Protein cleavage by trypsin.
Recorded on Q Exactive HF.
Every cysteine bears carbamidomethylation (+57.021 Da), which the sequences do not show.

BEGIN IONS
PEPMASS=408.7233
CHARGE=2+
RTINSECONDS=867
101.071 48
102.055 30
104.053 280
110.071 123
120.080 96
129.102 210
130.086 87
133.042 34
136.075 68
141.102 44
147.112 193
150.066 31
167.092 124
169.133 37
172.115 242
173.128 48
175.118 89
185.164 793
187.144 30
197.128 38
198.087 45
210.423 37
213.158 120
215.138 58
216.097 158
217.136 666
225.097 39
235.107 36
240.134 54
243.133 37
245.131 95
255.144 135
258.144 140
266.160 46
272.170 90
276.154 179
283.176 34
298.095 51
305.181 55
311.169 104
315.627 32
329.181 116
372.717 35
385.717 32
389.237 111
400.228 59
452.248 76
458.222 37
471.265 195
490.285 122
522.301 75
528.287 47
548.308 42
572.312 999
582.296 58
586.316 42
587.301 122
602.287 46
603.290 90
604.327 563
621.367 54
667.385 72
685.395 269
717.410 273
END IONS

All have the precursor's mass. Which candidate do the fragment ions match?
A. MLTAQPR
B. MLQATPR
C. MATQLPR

MLTAQPR, listed as A. Match counts for b and y ions: 7 for A, 5 for B and 3 for C.

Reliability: high
Annotated peaks: 101.07 (Imm-Q), 104.05 (Imm-M), 175.12 (y(1)), 217.14 (a(2)), 245.13 (b(2)), 255.14 (y(2)-NH3), 272.17 (y(2)), 400.23 (y(3)), 471.27 (y(4)), 572.31 (y(5)), 667.39 (y(6)-H2O), 685.40 (y(6))